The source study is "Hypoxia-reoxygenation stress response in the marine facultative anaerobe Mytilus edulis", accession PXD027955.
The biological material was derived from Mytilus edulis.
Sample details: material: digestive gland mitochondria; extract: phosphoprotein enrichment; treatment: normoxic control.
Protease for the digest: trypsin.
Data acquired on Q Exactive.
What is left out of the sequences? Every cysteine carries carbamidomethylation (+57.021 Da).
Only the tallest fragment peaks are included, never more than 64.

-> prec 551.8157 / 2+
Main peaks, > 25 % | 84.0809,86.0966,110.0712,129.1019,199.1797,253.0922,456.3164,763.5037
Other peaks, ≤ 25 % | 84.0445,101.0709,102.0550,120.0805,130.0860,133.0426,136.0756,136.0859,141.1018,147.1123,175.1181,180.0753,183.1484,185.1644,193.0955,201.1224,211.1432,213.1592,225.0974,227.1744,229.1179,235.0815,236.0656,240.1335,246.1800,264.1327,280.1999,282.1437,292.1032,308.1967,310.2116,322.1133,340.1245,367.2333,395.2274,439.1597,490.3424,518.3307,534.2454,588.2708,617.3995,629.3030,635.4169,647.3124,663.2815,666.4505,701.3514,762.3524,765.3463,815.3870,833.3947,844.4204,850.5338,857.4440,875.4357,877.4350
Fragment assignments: 147.1123 = y1, 246.1800 = y2, 456.3164 = y4, 666.4505 = y6, 763.5037 = y7, 850.5338 = y8, 253.0922 = b2, 340.1245 = b3, 647.3124 = b6, 857.4440 = b8, 129.1019 = y1-H2O, 130.0860 = y1-NH3, 235.0815 = b2-H2O, 236.0656 = b2-NH3, 322.1133 = b3-H2O, 629.3030 = b6-H2O, 225.0974 = a2, 183.1484 = int. PI-CO, 185.1644 = int. LV-CO, 211.1432 = int. PI, 213.1592 = int. LV, 264.1327 = int. SPP-H2O, 282.1437 = int. SPP, 308.1967 = int. PPI, 310.2116 = int. PLV, 395.2274 = int. SPPI, 518.3307 = int. PPIPL, 617.3995 = int. PPIPLV, 84.0809 = K-NH3 immonium, 86.0966 = L/I immonium, 110.0712 = H immonium
Leading candidate: N(+0.98)HSPPIPLVK
Probability correct: 0.98
Mods: deamidation on N1; Error: -1.3 ppm; Intensity explained: 72%; Bond coverage: 6 of 9; Protein: Protein disulfide-isomerase (MEDL_18638, A0A8S3RB33); Precursor neutral mass: 1101.617 Da; Stretches of unproven order: N1-H2, P5-I6, P7-L8